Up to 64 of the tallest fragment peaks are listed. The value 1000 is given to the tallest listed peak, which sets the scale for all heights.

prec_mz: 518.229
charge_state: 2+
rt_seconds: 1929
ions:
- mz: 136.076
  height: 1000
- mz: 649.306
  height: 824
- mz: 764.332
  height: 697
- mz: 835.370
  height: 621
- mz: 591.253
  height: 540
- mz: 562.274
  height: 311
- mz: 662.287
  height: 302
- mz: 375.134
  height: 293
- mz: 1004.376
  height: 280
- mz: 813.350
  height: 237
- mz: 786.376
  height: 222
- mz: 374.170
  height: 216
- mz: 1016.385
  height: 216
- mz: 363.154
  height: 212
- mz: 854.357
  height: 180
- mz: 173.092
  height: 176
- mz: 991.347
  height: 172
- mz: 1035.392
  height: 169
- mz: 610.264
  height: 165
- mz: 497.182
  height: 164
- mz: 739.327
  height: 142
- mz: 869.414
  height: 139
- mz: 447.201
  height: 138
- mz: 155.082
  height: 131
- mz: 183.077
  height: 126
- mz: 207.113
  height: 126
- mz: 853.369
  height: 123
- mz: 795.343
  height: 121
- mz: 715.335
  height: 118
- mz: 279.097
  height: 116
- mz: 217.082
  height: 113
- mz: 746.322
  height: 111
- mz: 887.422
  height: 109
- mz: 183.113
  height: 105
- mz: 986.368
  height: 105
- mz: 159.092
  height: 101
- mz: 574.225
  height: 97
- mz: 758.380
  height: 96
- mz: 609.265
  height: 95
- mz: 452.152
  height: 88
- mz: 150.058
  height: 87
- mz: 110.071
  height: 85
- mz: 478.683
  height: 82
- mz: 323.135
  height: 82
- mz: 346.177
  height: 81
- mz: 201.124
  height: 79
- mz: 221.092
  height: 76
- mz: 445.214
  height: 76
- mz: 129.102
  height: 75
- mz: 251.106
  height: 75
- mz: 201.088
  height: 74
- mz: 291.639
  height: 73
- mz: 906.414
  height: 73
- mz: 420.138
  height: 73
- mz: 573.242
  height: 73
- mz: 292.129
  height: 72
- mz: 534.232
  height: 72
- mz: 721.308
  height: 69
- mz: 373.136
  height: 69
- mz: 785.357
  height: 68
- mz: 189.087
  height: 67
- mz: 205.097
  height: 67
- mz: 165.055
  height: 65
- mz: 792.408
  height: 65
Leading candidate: EAADSGRGSW (very strong, 99%)
Modified residues: none
Theoretical neutral mass: 1034.4417 Da
Explained intensity: 32%
Bonds covered: 7 of 9
Protein match: Rap guanine nucleotide exchange factor 6 (RAPGEF6, Q8TEU7)
Order taken from the database: G6-G8
Peak identities:
| m/z | ion |
|---|---|
| 159.092 | Imm-W |
| 173.092 | a2 |
| 183.077 | b2-H2O |
| 201.088 | b2 |
| 205.097 | y1 |
| 292.129 | y2 |
| 562.274 | y5 |
| 649.306 | y6 |
| 746.322 | y7-H2O |
| 764.332 | y7 |
| 813.350 | b9-H2O |
| 835.370 | y8 |
| 906.414 | y9 |

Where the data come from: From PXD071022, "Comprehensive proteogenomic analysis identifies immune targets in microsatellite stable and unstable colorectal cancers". The sample comes from Homo sapiens. Sample conditions: material: primary tumor tissue (large intestine); clinical group: colorectal adenocarcinoma; extract: HLA class I peptides (W6/32 immunoprecipitation). Enzyme field: none; sample not digested. Measurements were performed with Orbitrap Ascend as the instrument.